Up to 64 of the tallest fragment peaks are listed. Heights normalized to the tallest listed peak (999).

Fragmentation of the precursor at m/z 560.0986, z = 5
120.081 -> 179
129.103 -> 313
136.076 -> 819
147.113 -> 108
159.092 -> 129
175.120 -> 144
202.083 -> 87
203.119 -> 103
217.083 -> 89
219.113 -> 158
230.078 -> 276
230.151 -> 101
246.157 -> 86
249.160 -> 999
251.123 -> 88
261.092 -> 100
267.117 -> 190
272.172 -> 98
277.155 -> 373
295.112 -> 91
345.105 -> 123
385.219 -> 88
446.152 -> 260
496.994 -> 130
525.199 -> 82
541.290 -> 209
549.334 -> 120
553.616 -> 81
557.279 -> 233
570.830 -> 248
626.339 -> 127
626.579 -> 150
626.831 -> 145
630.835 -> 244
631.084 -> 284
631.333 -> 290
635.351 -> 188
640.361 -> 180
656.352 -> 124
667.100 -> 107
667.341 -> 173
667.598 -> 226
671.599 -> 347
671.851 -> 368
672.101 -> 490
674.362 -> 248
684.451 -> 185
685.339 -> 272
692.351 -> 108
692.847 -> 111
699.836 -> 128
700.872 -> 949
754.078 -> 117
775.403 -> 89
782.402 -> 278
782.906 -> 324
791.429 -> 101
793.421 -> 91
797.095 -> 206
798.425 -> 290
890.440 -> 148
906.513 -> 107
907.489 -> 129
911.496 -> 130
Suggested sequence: LYMETKERIEQDYWQVPRKGVK
Estimated probability: 90%
Alternative assignments: n/a
Modifications: none
Monoisotopic mass: 2795.4429 Da
Error: +4.9 ppm
Stretches of unproven order: L1-Y2, T5-Y13, W14-V16, P17-V21
Assigned peaks:
120.081 -> 179 n/a
129.103 -> 313 y1-H2O+
136.076 -> 819 imm Y
147.113 -> 108 y1+
159.092 -> 129 imm W
175.120 -> 144 n/a
202.083 -> 87 n/a
203.119 -> 103 n/a
217.083 -> 89 n/a
219.113 -> 158 n/a
230.078 -> 276 n/a
230.151 -> 101 n/a
246.157 -> 86 n/a
249.160 -> 999 a2+
251.123 -> 88 n/a
261.092 -> 100 n/a
267.117 -> 190 n/a
272.172 -> 98 n/a
277.155 -> 373 b2+
295.112 -> 91 n/a
345.105 -> 123 n/a
385.219 -> 88 n/a
446.152 -> 260 n/a
496.994 -> 130 n/a
525.199 -> 82 int YMET
541.290 -> 209 n/a
549.334 -> 120 y9++
553.616 -> 81 n/a
557.279 -> 233 n/a
570.830 -> 248 n/a
626.339 -> 127 n/a
626.579 -> 150 n/a
626.831 -> 145 n/a
630.835 -> 244 n/a
631.084 -> 284 n/a
631.333 -> 290 n/a
635.351 -> 188 n/a
640.361 -> 180 n/a
656.352 -> 124 n/a
667.100 -> 107 n/a
667.341 -> 173 n/a
667.598 -> 226 n/a
671.599 -> 347 n/a
671.851 -> 368 n/a
672.101 -> 490 n/a
674.362 -> 248 n/a
684.451 -> 185 y6+
685.339 -> 272 n/a
692.351 -> 108 n/a
692.847 -> 111 n/a
699.836 -> 128 n/a
700.872 -> 949 n/a
754.078 -> 117 y18+++
775.403 -> 89 n/a
782.402 -> 278 n/a
782.906 -> 324 n/a
791.429 -> 101 n/a
793.421 -> 91 n/a
797.095 -> 206 y19+++
798.425 -> 290 n/a
890.440 -> 148 n/a
906.513 -> 107 n/a
907.489 -> 129 n/a
911.496 -> 130 n/a

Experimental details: Species sampled: Homo sapiens. Digestion: trypsin. Fragmentation type: HCD.